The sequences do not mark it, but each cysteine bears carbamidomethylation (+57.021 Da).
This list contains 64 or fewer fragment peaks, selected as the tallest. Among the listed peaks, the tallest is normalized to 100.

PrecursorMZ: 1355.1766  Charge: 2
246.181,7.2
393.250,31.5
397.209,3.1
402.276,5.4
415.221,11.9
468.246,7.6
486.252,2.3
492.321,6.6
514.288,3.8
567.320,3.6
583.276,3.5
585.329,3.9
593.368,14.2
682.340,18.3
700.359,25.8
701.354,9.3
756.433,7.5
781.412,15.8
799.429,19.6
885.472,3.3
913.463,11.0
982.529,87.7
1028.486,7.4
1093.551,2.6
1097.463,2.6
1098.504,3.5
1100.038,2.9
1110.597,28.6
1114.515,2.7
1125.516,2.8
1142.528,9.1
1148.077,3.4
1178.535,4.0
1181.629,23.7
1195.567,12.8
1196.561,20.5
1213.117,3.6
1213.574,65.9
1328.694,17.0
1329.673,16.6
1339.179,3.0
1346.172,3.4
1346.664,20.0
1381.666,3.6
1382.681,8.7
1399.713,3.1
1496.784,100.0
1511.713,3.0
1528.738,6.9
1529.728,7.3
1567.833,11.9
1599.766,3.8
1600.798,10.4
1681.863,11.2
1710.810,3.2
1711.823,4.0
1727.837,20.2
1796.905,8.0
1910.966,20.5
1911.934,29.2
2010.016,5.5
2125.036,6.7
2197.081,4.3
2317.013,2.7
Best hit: VSVEVADVNDNAPAFAQPEYTVFVK
Reliability: high
Error: +2.0 ppm; Matched intensity: 85%; Cleavages seen: 20 of 24; Precursor neutral mass: 2708.339 Da; Residues the ladder does not order: V1-E4, V24-K25
Annotation:
246.181,7.2 y2+
393.250,31.5 y3+
397.209,3.1 b4-H2O+
402.276,5.4 ?
415.221,11.9 b4+
468.246,7.6 ?
486.252,2.3 ?
492.321,6.6 y4+
514.288,3.8 b5+
567.320,3.6 b6-H2O+
583.276,3.5 ?
585.329,3.9 b6+
593.368,14.2 y5+
682.340,18.3 b7-H2O+
700.359,25.8 b7+
701.354,9.3 ?
756.433,7.5 y6+
781.412,15.8 b8-H2O+
799.429,19.6 b8+
885.472,3.3 y7+
913.463,11.0 b9+
982.529,87.7 y8+
1028.486,7.4 b10+
1093.551,2.6 y9-NH3+
1097.463,2.6 ?
1098.504,3.5 ?
1100.038,2.9 ?
1110.597,28.6 y9+
1114.515,2.7 ?
1125.516,2.8 b11-NH3+
1142.528,9.1 b11+
1148.077,3.4 y21++
1178.535,4.0 ?
1181.629,23.7 y10+
1195.567,12.8 b12-H2O+
1196.561,20.5 b12-NH3+
1213.117,3.6 ?
1213.574,65.9 b12+
1328.694,17.0 y11+
1329.673,16.6 ?
1339.179,3.0 ?
1346.172,3.4 precursor-H2O++
1346.664,20.0 precursor-NH3++
1381.666,3.6 b14+
1382.681,8.7 y12-NH3+
1399.713,3.1 y12+
1496.784,100.0 y13+
1511.713,3.0 b15-NH3+
1528.738,6.9 b15+
1529.728,7.3 ?
1567.833,11.9 y14+
1599.766,3.8 b16+
1600.798,10.4 ?
1681.863,11.2 y15+
1710.810,3.2 b17-NH3+
1711.823,4.0 b17-NH3+ M+1
1727.837,20.2 b17+
1796.905,8.0 y16+
1910.966,20.5 y17+
1911.934,29.2 ?
2010.016,5.5 y18+
2125.036,6.7 y19+
2197.081,4.3 ?
2317.013,2.7 ?

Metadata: Sampled organism(s): Homo sapiens. The digest was prepared with trypsin. Fragmentation was carried out by HCD.